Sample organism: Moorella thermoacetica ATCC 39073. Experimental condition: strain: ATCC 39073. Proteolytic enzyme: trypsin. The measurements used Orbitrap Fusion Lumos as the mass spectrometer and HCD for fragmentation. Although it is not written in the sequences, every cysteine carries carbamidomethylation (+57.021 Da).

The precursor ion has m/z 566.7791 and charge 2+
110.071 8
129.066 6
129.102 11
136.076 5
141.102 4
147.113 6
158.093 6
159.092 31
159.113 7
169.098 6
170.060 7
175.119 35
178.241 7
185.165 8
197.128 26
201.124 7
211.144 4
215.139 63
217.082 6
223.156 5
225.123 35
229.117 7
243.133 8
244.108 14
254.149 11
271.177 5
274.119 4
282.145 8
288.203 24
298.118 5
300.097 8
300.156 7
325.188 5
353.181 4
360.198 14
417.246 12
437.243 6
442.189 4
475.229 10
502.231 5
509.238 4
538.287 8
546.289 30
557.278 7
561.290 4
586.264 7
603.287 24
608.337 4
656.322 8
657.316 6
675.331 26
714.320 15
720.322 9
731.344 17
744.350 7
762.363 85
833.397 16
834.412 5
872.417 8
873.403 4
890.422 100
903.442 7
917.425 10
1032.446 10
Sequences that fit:
* ELGASEEEIR	high
Mods: none | Formula: C46H77N13O20 | Mass error: +2.5 ppm | Explained intensity: 57% | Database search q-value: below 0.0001 | Precursor neutral mass: 1131.544 Da | Residues the ladder does not order: E1-L2
Peak identities:
175.119,y1
288.203,y2
417.246,y3
546.289,y4
675.331,y5
762.363,y6
833.397,y7
890.422,y8
243.133,b2
300.156,b3
158.093,y1-NH3
271.177,y2-NH3
657.316,y5-H2O
744.350,y6-H2O
872.417,y8-H2O
873.403,y8-NH3
225.123,b2-H2O
282.145,b3-H2O
353.181,b4-H2O
215.139,a2
129.066,int GA
217.082,int SE
Likely co-fragmented peptide: VDWQQDANR [z=2] - y3 360.198, y4 475.229, y5 603.287, y6 731.344, y7 917.425, y8 1032.446